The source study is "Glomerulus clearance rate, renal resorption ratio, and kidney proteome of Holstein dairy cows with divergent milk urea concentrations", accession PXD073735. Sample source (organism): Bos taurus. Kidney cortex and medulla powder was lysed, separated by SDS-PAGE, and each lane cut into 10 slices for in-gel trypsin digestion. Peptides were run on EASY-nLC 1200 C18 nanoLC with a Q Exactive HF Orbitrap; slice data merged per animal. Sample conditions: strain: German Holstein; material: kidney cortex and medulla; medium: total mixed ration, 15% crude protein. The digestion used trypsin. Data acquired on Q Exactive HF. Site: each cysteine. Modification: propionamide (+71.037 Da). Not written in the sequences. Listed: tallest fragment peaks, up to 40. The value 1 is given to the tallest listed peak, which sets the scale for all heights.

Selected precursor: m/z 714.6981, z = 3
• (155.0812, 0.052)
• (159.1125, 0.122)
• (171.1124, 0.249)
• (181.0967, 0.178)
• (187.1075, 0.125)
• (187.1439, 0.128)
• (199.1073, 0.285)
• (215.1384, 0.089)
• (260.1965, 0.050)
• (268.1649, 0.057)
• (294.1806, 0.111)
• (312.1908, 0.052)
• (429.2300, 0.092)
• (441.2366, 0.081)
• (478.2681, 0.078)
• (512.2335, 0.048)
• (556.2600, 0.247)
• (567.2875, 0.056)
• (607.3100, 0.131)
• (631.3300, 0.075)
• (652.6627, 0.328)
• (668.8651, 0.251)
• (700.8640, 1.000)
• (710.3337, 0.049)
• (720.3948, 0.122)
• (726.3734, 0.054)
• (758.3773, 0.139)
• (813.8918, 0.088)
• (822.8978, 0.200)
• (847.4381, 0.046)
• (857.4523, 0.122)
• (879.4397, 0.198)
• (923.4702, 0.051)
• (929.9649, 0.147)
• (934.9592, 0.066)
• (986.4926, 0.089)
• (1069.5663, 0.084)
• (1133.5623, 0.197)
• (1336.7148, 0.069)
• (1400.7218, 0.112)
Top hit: VSPTIEDPGIFEHIEAM[+15.9949]LK (prob. 0.99)
Modified residues: oxidation on M17; Molecular formula: C96H152N22O31S; Theoretical neutral mass: 2141.0715 Da; Precursor error: +0.5 ppm; Matched intensity: 95%; Bond coverage: 13 of 18; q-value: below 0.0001; Neutral mass: 2141.072 Da; Order taken from the database: V1-S2, P8-I10, A16-M17, L18-K19
Marked peaks: 700.86: y12++, 652.66: y17+++, 199.11: PT internal, 668.87: y12-CH4SO++, 171.11: GI internal, 556.26: PTIED internal, 822.90: y14++, 879.44: y15++, 1133.56: y9, 181.10: PT-H2O internal, 929.96: y16++, 758.38: y13++, 607.31: y5, 187.14: TI-CO internal, 187.11: b2, 159.11: a2, 720.39: y6, 857.45: y7, 1400.72: y12, 294.18: PTI-H2O internal, 429.23: y7++, 215.14: TI internal, 986.49: y8, 813.89: y14-H2O++, 1069.57: y9-CH4SO, 441.24: PTIE internal, 478.27: y4, 1336.71: y12-CH4SO, 268.16: PGI internal, 567.29: y9++, 726.37: y13-CH4SO++, 155.08: PG internal, 312.19: PTI internal, 260.20: y2, 847.44: y15-CH4SO++